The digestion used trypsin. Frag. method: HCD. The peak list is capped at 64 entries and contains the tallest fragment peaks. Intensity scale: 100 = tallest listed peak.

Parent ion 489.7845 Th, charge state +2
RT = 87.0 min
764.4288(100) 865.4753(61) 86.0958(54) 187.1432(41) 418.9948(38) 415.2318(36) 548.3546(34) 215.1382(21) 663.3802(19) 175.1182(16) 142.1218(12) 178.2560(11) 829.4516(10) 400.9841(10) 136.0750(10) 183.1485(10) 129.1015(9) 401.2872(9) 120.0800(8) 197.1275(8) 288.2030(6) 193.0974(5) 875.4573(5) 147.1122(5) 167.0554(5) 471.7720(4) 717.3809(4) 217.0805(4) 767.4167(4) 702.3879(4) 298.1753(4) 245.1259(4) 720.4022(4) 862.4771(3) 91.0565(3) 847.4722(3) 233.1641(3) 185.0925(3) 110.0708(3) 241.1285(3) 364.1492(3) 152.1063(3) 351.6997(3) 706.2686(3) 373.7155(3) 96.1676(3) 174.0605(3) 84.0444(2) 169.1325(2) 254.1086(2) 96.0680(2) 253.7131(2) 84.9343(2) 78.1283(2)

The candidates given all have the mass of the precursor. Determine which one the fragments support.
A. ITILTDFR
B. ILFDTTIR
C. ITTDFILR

Candidate C, ITTDFILR. Count the b and y ions that match: 4 for A, 3 for B and 8 for C.

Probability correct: 0.99
Ions assigned:
ion	m/z
imm L/I	86.10
imm F	120.08
y1	175.12
a2	187.14
b2-H2O	197.13
b2	215.14
int(TD)	217.08
y2	288.20
b3-H2O	298.18
int(TDF)	364.15
y6-H2O²⁺	373.72
y3	401.29
y4	548.35
y5	663.38
y6	764.43
y7-H2O	847.47
y7	865.48